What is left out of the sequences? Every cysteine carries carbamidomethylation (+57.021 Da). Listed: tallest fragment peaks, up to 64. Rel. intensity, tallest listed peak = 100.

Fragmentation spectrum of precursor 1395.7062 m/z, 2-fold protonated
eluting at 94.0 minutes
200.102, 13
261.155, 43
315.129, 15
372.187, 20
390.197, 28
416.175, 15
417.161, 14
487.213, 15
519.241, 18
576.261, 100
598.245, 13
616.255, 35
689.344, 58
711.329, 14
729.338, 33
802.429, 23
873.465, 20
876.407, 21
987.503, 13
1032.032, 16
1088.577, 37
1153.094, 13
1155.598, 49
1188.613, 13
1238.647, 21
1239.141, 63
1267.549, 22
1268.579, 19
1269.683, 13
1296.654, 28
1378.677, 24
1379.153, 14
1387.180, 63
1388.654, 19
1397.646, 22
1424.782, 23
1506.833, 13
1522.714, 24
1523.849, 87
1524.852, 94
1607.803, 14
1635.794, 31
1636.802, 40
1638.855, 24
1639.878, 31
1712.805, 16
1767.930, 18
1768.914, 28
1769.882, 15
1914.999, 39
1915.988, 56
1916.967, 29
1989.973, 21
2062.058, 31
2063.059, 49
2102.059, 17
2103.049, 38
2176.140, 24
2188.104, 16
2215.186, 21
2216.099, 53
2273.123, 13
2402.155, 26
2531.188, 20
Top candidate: AQDTAELFFEDVRLPANALLGEENK
P(correct): 99%
Calculated mass: 2789.3872 Da
Intensity explained: 67%
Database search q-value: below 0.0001
Protein: Long-chain specific acyl-CoA dehydrogenase, mitochondrial (Acadl, P51174)
Position in protein: 255-279
Order taken from the database: A1-Q2, E10-D11, P15-A16, N24-K25
Ions assigned: b2 200.10; y2 261.16; b3 315.13; y3-H2O 372.19; y3 390.20; b4 416.18; int(DTAE) 417.16; b5 487.21; y4 519.24; y5 576.26; b6-H2O 598.25; b6 616.26; y6 689.34; b7-H2O 711.33; b7 729.34; y7 802.43; y8 873.47; b8 876.41; y9 987.50; y11 1155.60; y22(2+) 1238.65; b11 1267.55; p-NH3(2+) 1387.18; y13 1424.78; y14-NH3 1506.83; b13 1522.71; y14 1523.85; y14 M+1 1524.85; a14 1607.80; b14 1635.79; b14 M+1 1636.80; y16 1767.93; y17 1915.00; y17 M+1 1915.99; y18 2062.06; y18 M+1 2063.06; b19 2102.06; b19 M+1 2103.05

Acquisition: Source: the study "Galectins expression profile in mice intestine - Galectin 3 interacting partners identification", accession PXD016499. The sample originates from Mus musculus. Recorded for this sample: strain: C57BL/6; material: jejunum enterocytes. Enzymatic digestion was performed using trypsin. Acquired with HCD fragmentation.